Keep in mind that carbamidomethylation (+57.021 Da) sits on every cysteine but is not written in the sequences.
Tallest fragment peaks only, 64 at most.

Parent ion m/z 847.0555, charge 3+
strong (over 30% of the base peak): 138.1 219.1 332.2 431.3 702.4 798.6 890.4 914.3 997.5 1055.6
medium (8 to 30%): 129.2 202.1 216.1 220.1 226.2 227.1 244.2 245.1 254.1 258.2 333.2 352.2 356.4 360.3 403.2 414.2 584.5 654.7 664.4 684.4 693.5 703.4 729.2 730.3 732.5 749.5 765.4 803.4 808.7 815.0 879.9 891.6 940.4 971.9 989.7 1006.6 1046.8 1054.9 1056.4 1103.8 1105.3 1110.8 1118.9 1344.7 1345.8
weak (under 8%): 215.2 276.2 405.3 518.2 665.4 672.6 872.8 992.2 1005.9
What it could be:
#1 AM[Oxidation]IVPSS[Phospho]PSKTPEEVSTPAEEEK (likely)
#2 AM[Oxidation]IVPS[Phospho]SPSKTPEEVSTPAEEEK (unlikely)
#3 AM[Oxidation]IVPSSPSKT[Phospho]PEEVSTPAEEEK (unlikely)
Same sequence; the site is what is uncertain.
Species: Homo sapiens; Precursor neutral mass: 2538.145 Da
Identified fragments, assuming the first:
y(1)-H2O+	129.2
b(2)+	219.1
y(2)-H2O+	258.2
y(2)+	276.2
b(3)+	332.2
y(3)+	405.3
b(4)+	431.3
y(12)++	672.6
b(7)-H3PO4+ or y(6)-H2O+	684.4
y(6)+	702.4
y(6)+ isotope	703.4
y(7)+	803.4
y(16)++	879.9
y(8)+	890.4
y(8)+ isotope	891.6
y(18)-H2O++	997.5
y(19)-H3PO4++	1005.9
y(18)++	1006.6
y(19)++	1054.9
y(12)+	1344.7

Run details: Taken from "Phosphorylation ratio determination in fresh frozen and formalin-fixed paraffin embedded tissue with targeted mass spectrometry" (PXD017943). Sample organism: Homo sapiens. Recorded for this sample: material: formalin-fixed paraffin-embedded brain tissue; clinical group: glioblastoma multiforme. Instrument of acquisition: Orbitrap Fusion Lumos. Fragment m/z values are accurate only to about 0.5.